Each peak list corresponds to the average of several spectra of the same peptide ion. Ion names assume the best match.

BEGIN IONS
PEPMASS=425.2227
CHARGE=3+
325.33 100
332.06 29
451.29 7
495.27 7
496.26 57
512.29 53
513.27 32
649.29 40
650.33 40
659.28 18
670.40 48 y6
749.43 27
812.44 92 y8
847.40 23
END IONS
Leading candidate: LANYAATHDIGK
Confidence in the match: tentative, 60%
Lower-ranked matches: anything else (tentative, 40%)

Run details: The sample was prepared from Escherichia coli. Fragmentation technique: HCD. Expect fragment mass errors of up to 0.5 m/z.